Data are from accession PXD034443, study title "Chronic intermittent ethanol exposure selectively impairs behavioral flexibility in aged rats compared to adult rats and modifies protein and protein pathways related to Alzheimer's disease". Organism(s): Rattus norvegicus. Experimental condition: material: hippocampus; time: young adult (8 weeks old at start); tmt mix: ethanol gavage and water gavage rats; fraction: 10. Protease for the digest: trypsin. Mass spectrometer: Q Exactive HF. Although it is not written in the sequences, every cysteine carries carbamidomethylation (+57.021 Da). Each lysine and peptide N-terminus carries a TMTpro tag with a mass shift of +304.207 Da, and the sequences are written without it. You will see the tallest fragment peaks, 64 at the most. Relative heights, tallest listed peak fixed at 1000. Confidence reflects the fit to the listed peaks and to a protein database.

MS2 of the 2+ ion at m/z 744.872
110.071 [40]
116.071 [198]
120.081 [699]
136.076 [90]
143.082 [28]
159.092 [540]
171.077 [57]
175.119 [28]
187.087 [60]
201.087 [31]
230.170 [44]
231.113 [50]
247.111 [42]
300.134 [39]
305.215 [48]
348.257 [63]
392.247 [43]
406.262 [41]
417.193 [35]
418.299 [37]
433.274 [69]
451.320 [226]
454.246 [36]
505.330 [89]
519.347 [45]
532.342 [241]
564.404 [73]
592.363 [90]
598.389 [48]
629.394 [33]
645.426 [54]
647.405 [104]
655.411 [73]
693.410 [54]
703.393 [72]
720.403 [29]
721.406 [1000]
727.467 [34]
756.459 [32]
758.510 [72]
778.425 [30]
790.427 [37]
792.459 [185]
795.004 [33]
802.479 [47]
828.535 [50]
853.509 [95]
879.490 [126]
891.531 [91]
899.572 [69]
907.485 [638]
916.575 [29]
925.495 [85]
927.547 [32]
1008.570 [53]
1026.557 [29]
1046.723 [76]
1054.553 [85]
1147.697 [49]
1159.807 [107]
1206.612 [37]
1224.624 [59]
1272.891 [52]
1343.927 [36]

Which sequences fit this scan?
* SISEWFTSMP - almost certain, 99%

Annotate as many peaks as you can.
{"b4": 721.406, "immonium F": 120.081, "b5": 907.485, "immonium W": 159.092, "y1": 116.071, "a5": 879.490, "b3": 592.363, "b2": 505.330, "b6": 1054.553, "b4-H2O": 703.393, "b8-H2O": 1224.624, "a4": 693.410, "cleaved tag": 305.215, "b1": 392.247, "y2": 247.111, "a6": 1026.557}

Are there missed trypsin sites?
Count: 0.

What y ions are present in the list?
y1 and y2.

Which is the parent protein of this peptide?
Glutamyl aminopeptidase (Enpep, P50123), residues 936 to 945.

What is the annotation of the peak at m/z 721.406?
Ion: b4. m/z: 721.406. Corresponds to the first 4 residues (SISE), charge 1+.